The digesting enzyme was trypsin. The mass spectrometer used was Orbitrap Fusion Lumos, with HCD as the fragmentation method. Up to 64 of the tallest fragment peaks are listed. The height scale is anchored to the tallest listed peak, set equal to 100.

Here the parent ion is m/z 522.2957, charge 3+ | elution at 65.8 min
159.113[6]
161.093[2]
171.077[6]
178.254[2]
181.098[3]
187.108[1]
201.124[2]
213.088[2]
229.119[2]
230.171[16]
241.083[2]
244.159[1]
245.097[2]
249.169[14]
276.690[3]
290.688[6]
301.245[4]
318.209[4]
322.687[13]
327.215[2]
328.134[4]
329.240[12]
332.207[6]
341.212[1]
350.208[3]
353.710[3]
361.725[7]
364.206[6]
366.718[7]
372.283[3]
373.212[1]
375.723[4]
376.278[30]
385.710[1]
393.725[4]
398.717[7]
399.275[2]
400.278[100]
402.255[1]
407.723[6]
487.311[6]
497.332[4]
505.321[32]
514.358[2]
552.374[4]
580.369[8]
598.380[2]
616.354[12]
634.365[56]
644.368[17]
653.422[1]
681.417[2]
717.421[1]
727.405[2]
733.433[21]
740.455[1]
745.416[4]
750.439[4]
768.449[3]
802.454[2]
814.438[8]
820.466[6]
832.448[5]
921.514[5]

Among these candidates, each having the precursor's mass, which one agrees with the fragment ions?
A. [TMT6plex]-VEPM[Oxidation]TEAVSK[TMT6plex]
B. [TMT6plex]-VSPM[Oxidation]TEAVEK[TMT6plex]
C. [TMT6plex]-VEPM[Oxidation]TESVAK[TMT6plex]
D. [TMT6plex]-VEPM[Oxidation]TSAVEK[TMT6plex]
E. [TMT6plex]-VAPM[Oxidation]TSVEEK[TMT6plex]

Candidate E.

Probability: 98%
Fragment ions: 376.278 is y1 +K[TMT6plex], 505.321 is y2 +E, 634.365 is y3 +E, 733.433 is y4 +V, 820.466 is y5 +S, 921.514 is y6 +T, 329.240 is b1 +[TMT6plex]-V, 400.278 is b2 +A, 497.332 is b3 +P, 644.368 is b4 +M[Oxidation], 745.416 is b5 +T, 832.448 is b6 +S, 487.311 is y2-H2O, 244.159 is y2-H2O^2+, 616.354 is y3-H2O, 802.454 is y5-H2O, 580.369 is b4-CH4SO, 681.417 is b5-CH4SO, 727.405 is b5-H2O, 768.449 is b6-CH4SO, 814.438 is b6-H2O, 301.245 is a1, 372.283 is a2, 717.421 is a5, 159.113 is int. SV-CO, 187.108 is int. SV, 201.124 is int. VE-CO, 229.119 is int. VE, 245.097 is int. PM[Oxidation], 230.171 is intact tag